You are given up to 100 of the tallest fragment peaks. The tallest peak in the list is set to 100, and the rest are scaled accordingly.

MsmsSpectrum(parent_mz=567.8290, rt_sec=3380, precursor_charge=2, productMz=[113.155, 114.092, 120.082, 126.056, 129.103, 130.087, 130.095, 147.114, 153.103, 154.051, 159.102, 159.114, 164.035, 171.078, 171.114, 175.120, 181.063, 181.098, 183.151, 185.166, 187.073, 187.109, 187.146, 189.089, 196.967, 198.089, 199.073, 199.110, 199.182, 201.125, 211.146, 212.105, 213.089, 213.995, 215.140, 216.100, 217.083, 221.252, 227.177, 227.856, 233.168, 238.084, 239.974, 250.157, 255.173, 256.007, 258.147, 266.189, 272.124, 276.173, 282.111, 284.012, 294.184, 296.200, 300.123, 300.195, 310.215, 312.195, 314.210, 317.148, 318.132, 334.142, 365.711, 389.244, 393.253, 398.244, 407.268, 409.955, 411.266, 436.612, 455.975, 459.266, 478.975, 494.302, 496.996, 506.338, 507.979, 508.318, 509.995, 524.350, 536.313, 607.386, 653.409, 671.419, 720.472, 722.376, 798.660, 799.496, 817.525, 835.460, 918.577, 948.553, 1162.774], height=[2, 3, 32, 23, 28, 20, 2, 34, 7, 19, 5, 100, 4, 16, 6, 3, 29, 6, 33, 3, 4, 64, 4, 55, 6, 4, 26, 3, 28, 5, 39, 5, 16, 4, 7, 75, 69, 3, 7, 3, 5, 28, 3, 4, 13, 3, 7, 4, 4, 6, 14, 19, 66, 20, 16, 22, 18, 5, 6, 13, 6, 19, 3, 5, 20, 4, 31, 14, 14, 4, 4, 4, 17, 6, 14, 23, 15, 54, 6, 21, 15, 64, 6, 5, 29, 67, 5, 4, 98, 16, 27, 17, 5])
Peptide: SQ(+0.98)TPLVTLFK - firm
Molecular formula: C53H87N11O16; Calculated mass: 1133.6332 Da; Organism: Homo sapiens; Neutral mass: 1133.643 Da; Stretches of unproven order: S1-Q2
Peaks accounted for: 147.114 y_1 +K | 294.184 y_2 +F | 407.268 y_3 +L | 508.318 y_4 +T | 607.386 y_5 +V | 720.472 y_6 +L | 817.525 y_7 +P | 918.577 y_8 +T | 217.083 b_2 +SQ(+0.98) | 318.132 b_3 +T | 129.103 y_1-18 | 130.087 y_1-17 | 276.173 y_2-18 | 199.073 b_2-18 | 300.123 b_3-18 | 189.089 a_2 | 296.200 internal LVT-18 | 310.215 internal PLV | 312.195 internal TPL | 314.210 internal LVT | 411.266 internal TPLV | 524.350 internal PLVTL | 671.419 internal PLVTLF | 120.082 immonium F

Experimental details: The biological source of the sample is Homo sapiens. Digestion enzyme: trypsin. Tandem mass spectra were obtained by HCD.